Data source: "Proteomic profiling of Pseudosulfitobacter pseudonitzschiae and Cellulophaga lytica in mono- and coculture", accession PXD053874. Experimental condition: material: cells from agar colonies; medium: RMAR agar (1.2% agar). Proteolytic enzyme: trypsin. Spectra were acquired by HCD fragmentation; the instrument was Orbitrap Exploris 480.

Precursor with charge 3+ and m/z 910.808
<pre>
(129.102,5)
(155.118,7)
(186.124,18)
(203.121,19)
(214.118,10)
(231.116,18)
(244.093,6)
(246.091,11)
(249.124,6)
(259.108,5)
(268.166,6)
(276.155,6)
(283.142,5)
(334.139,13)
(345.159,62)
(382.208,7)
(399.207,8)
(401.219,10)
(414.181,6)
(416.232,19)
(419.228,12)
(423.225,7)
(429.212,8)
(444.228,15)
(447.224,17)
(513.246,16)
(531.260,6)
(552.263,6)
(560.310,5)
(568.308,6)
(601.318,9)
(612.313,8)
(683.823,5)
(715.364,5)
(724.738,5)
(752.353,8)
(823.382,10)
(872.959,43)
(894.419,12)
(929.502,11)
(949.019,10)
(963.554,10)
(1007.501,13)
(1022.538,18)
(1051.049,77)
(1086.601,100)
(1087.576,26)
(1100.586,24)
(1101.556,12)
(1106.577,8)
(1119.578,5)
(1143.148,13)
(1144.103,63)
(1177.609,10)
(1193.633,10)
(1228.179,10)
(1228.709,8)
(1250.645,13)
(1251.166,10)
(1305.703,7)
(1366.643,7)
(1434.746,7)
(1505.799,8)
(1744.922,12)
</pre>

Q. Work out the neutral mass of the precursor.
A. 2729.402 Da [(m/z − 1.00728) × 3].

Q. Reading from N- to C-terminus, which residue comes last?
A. Residue: lysine (K).

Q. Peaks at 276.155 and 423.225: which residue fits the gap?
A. The gap comes to 147.070. The residue that fits is phenylalanine (F), residue mass 147.068.

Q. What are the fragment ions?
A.
| m/z | ion |
|---|---|
| 276.155 | y2 +EK |
| 423.225 | y3 +F |
| 552.263 | y4 +E |
| 752.353 | y6 +AE |
| 823.382 | y7 +A |
| 894.419 | y8 +A |
| 1007.501 | y9 +L |
| 1106.577 | y10 +V |
| 1177.609 | y11 +A |
| 1305.703 | y12 +K |
| 1434.746 | y13 +E |
| 1505.799 | y14 +A |
| 1744.922 | y17 +PAA |
| 872.959 | y17²⁺ |
| 929.502 | y18²⁺ +L |
| 1022.538 | y20²⁺ +GE |
| 1051.049 | y21²⁺ +G |
| 1100.586 | y22²⁺ +V |
| 1144.103 | y23²⁺ +S |
| 1193.633 | y24²⁺ +V |
| 1250.645 | y25²⁺ +N |
| 231.116 | b2 +VM |
| 345.159 | b3 +N |
| 444.228 | b4 +V |
| 531.260 | b5 +S |
| 129.102 | y1-H2O |
| 513.246 | b5-H2O |
| 612.313 | b6-H2O |
| 203.121 | a2 |
| 416.232 | a4 |
| 186.124 | int NV-CO |
| 214.118 | int NV |
| 244.093 | int GGE |
| 246.091 | int MN |
| 568.308 | int PAAAEK |

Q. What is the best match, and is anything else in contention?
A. VMNVSVGGELPAAAEKAVLAAAEEFEK
Confidence in the match: 0.99
Likely co-fragmented peptide: EFGLIPEIIGRLPVLTHMNPLDEK, 3+, precursor 911.17. Ions: b3 334.139, b4 447.224, b5 560.310, y5 601.318, y6 715.364